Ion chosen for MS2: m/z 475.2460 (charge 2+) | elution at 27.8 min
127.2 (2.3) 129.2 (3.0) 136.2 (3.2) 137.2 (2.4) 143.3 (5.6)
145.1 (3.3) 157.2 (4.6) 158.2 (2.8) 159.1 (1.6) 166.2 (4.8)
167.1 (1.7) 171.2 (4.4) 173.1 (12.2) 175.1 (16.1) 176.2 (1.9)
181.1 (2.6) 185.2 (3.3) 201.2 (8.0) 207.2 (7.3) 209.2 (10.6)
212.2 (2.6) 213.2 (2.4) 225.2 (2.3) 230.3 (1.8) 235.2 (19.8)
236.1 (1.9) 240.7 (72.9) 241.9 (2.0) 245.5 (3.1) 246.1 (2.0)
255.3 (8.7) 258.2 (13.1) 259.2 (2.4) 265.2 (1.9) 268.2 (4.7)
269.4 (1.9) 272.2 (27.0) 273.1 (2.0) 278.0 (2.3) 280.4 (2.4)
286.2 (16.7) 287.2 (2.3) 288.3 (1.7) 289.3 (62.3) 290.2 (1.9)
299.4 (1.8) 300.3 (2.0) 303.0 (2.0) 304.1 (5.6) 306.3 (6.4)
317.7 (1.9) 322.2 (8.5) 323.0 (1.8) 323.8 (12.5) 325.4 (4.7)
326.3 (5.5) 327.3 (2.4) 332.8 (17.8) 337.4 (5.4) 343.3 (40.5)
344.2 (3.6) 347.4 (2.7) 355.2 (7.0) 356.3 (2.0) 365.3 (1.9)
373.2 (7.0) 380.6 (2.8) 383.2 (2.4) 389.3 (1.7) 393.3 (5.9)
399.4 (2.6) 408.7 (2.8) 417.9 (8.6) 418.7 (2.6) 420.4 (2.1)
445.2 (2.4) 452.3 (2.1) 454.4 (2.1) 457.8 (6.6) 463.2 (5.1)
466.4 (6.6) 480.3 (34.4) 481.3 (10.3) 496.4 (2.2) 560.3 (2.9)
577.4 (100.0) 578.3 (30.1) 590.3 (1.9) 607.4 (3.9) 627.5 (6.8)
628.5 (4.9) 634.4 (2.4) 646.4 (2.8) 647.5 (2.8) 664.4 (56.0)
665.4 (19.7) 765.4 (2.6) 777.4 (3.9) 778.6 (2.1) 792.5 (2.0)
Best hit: DGLSPHAPR
ID confidence: confident, 99%
Lower-ranked matches: none
Mods: none | Calculated monoisotopic mass: 948.4777 Da | Precursor error: -0.3 ppm | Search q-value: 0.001 | Precursor neutral mass: 948.477 Da | Order not fixed by the main ion series: none
What each peak is: a2+ 145.1, y1-H2O+ 157.2, b2+ 173.1, y1+ 175.1, y4++ 240.7, y2-NH3+ 255.3, a3+ 258.2, b3-H2O+ 268.2, y2+ 272.2, b3+ 286.2, y5++ 289.3, y6-H2O++ 323.8, y6++ 332.8, y3+ 343.3, b4-H2O+ 355.2, b4-H2O+ M+1 356.3, b4+ 373.2, y8++ 417.9, b5-H2O+ 452.3, y4+ 480.3, y4+ M+1 481.3, y5-NH3+ 560.3, y5+ 577.4, y5+ M+1 578.3, b6+ 607.4, y6-H2O+ 646.4, y6+ 664.4, y6+ M+1 665.4, y7+ 777.4

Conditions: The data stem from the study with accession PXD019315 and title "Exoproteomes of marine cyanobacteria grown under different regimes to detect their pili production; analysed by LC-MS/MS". This one is from Synechococcus sp. Sample conditions: strain: WH7803; genotype: wild type; medium: ASW medium. Protein digestion was performed with trypsin. Mass spectrometer Orbitrap Fusion, fragmentation HCD. Fragment tolerance: 0.5 m/z.